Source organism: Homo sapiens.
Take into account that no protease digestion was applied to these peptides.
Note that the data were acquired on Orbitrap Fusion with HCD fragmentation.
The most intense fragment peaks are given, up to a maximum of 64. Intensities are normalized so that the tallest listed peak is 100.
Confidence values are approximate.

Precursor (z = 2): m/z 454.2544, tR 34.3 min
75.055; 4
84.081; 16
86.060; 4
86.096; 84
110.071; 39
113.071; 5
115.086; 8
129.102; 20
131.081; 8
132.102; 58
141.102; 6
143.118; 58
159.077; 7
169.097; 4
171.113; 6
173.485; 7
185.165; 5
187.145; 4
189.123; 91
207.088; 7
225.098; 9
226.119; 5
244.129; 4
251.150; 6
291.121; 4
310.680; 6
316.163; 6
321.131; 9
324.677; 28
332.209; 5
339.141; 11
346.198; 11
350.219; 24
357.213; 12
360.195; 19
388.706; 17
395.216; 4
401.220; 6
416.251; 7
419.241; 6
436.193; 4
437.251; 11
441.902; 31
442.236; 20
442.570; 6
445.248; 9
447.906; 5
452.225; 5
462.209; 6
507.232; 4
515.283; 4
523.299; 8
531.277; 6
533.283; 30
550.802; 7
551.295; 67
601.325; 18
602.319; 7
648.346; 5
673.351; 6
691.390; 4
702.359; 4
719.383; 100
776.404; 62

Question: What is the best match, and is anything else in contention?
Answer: VIHSNPAGI
Confidence in the match: 99%
Other contenders: -

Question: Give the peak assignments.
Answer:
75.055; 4 ?
84.081; 16 ?
86.060; 4 ?
86.096; 84 imm(L/I)
110.071; 39 imm(H)
113.071; 5 ?
115.086; 8 ?
129.102; 20 ?
131.081; 8 ?
132.102; 58 y1
141.102; 6 internal-PA-CO
143.118; 58 ?
159.077; 7 ?
169.097; 4 internal-PA
171.113; 6 y2-H2O
173.485; 7 ?
185.165; 5 a2
187.145; 4 ?
189.123; 91 y2
207.088; 7 internal-HS-H2O
225.098; 9 internal-HS
226.119; 5 internal-PAG
244.129; 4 ?
251.150; 6 internal-IH
291.121; 4 ?
310.680; 6 ?
316.163; 6 b6-NH3^2
321.131; 9 internal-HSN-H2O
324.677; 28 b6^2
332.209; 5 b3-H2O
339.141; 11 internal-HSN
346.198; 11 ?
350.219; 24 b3
357.213; 12 y4
360.195; 19 b7^2
388.706; 17 b8^2
395.216; 4 ?
401.220; 6 ?
416.251; 7 ?
419.241; 6 b4-H2O
436.193; 4 internal-HSNP
437.251; 11 b4
441.902; 31 ?
442.236; 20 ?
442.570; 6 ?
445.248; 9 p-H2O^2
447.906; 5 ?
452.225; 5 internal-IHSN
462.209; 6 ?
507.232; 4 ?
515.283; 4 ?
523.299; 8 a5
531.277; 6 ?
533.283; 30 b5-H2O
550.802; 7 ?
551.295; 67 b5
601.325; 18 ?
602.319; 7 ?
648.346; 5 b6
673.351; 6 ?
691.390; 4 a7
702.359; 4 b7-NH3
719.383; 100 b7
776.404; 62 b8

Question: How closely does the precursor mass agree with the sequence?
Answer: The deviation from the calculated m/z of 454.2534 is +2.1 ppm.

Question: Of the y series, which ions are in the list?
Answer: y1, y2 and y4.

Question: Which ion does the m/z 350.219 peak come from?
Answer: That peak, m/z 350.219, is b3: the first 3 residues (VIH), charge 1+.

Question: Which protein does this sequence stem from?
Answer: Protein PRRC2A (PRRC2A, P48634), residues 1468 to 1476.